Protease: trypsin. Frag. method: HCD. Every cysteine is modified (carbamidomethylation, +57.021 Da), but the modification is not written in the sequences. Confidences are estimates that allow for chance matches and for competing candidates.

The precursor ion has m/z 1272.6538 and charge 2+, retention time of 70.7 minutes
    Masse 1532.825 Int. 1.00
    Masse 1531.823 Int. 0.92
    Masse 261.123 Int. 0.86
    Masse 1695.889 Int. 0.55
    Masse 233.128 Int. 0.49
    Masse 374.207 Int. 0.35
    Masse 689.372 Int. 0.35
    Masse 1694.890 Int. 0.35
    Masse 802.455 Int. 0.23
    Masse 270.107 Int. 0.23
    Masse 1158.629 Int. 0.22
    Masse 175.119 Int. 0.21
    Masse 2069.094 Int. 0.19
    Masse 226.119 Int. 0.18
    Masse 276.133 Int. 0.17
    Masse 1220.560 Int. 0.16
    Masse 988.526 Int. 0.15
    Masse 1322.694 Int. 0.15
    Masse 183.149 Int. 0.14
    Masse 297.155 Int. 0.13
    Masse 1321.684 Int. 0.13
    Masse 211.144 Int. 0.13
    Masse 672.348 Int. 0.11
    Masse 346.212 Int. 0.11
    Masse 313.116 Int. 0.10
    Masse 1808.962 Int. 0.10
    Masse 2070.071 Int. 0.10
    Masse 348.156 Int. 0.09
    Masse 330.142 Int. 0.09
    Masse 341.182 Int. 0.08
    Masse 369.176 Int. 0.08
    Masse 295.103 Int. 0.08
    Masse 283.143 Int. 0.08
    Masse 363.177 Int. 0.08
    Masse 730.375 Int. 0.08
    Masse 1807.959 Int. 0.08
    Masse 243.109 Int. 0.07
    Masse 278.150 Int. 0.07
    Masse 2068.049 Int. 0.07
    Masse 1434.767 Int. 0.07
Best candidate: FQGGSPYIYPLYGLGELPQAFAR (secure)
PTMs: none | Molecular formula: C122H174N28O32 | Monoisotopic mass: 2543.2849 Da | Error: +3.2 ppm | Intensity explained: 63% | Residues the ladder does not order: F1-Q2, G3-Y7, G13-L14, G15-E16, P18-A22
Assignments:
1532.825	y14 13C
1531.823	y14
1695.889	y15 13C
374.207	internal PYI
689.372	y6
1694.890	y15
802.455	y7
1158.629	y11
175.119	y1
276.133	b2
988.526	y9
1322.694	y12 13C
297.155	internal PQA
1321.684	y12
672.348	y6-NH3
1808.962	y16 13C
348.156	internal SPY
330.142	internal QGGS
1807.959	y16
243.109	internal QGG
1434.767	y13